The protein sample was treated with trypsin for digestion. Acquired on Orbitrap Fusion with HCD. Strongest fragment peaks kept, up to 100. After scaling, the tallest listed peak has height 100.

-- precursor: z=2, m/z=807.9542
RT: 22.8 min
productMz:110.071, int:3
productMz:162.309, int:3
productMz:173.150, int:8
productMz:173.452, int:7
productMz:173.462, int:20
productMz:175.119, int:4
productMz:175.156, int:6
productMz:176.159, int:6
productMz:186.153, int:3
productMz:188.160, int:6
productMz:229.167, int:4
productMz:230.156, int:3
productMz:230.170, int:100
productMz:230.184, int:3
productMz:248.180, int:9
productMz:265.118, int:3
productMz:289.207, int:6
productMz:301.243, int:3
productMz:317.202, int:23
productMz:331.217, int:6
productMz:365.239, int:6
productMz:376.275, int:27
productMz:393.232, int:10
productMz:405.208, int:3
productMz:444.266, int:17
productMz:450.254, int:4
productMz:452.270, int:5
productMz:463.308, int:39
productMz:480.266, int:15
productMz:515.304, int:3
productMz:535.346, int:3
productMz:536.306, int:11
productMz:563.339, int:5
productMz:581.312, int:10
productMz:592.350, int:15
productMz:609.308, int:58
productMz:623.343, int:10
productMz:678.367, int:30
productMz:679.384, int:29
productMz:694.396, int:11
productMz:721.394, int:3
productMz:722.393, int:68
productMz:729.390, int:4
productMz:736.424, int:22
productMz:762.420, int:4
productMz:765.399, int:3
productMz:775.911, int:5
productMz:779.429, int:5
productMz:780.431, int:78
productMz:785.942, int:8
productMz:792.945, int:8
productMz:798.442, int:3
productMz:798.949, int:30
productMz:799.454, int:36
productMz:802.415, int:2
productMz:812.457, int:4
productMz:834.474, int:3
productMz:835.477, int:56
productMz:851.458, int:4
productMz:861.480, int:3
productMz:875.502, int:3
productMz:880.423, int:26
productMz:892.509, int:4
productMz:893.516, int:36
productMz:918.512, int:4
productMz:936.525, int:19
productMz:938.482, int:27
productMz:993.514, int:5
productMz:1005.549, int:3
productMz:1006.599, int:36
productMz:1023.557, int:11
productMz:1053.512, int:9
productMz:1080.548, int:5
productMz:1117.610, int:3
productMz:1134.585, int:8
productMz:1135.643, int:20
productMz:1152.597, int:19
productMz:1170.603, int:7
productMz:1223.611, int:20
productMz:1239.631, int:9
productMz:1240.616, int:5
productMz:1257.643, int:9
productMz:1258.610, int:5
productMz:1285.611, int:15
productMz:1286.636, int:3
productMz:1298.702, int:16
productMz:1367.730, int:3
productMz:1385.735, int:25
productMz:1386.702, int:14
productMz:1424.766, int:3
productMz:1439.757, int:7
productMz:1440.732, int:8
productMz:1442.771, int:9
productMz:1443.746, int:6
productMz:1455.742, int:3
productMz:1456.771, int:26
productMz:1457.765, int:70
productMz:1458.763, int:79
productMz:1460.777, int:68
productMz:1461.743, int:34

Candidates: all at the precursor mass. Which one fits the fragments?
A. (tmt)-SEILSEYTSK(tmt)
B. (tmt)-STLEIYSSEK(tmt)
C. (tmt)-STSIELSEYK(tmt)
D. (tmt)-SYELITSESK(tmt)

Answer: D
b and y ions matched: 6 for A, 8 for B, 4 for C and 18 for D.

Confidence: confident, 99%
Interpreted peaks: tag ion (230.170) | a1 (289.207) | b1 (317.202) | y1 (376.275) | a2 (452.270) | y2 (463.308) | b2 (480.266) | a3 (581.312) | y3 (592.350) | b3 (609.308) | y4 (679.384) | a4 (694.396) | b4 (722.393) | y5-H2O (762.420) | y5 (780.431) | parent-H2O++ (798.949) | parent-H2O++ isotope (799.454) | b5 (835.477) | y6-H2O (875.502) | y6 (893.516) | b6-H2O (918.512) | b6 (936.525) | b7-H2O (1005.549) | y7 (1006.599) | b7 (1023.557) | b8-H2O (1134.585) | y8 (1135.643) | b8 (1152.597) | b9 (1239.631) | y9 (1298.702)